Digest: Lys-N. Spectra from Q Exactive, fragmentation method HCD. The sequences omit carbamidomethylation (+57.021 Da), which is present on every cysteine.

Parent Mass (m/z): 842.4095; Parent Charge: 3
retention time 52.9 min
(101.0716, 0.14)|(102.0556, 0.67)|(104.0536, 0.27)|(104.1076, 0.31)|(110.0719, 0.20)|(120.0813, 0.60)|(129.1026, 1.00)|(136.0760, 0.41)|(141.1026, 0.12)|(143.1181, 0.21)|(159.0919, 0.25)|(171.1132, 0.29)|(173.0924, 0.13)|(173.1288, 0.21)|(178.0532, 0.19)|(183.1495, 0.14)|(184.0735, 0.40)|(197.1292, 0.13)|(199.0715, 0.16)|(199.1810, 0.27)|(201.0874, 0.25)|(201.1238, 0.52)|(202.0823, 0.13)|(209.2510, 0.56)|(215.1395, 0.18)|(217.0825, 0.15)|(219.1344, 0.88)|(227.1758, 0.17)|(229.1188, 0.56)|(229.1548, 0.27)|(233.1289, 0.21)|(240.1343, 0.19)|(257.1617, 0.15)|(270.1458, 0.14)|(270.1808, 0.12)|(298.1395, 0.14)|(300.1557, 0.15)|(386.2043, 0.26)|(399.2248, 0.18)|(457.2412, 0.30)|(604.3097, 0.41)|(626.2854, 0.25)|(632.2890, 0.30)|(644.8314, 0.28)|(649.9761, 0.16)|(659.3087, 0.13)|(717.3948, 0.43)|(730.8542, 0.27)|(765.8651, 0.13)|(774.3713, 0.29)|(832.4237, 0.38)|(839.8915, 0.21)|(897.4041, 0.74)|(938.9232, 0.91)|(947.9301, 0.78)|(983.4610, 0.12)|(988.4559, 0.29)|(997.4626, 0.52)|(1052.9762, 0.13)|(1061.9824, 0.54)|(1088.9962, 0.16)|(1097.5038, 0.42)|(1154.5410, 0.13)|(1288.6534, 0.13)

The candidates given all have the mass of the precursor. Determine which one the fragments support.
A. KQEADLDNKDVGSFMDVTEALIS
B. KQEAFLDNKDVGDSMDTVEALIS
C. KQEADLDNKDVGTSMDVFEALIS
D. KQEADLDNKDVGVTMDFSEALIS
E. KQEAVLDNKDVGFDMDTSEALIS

B, peptide KQEAFLDNKDVGDSMDTVEALIS. Ion types: b and y; matched: 10 for A, 17 for B, 7 for C, 7 for D and 7 for E.

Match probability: 99%
Ion assignments: 101.0716 is imm(Q), 102.0556 is imm(E), 104.0536 is imm(M), 120.0813 is imm(F), 173.0924 is int. EA-CO, 199.0715 is int. DT-H2O, 199.1810 is int. LI-CO, 201.0874 is int. EA, 201.1238 is y2-H2O, 217.0825 is int. DT, 219.1344 is y2, 227.1758 is int. LI, 229.1188 is int. LD, 240.1343 is b2-NH3, 257.1617 is b2, 300.1557 is int. VEA, 386.2043 is b3, 457.2412 is b4, 604.3097 is b5, 644.8314 is b11++, 717.3948 is b6, 730.8542 is b13++, 765.8651 is b14-NH3++, 774.3713 is b14++, 832.4237 is b7, 839.8915 is b15++, 897.4041 is b16++, 938.9232 is b17-H2O++, 947.9301 is b17++, 988.4559 is b18-H2O++, 997.4626 is b18++, 1052.9762 is b19-H2O++, 1061.9824 is b19++, 1088.9962 is b20-NH3++, 1097.5038 is b20++, 1288.6534 is b11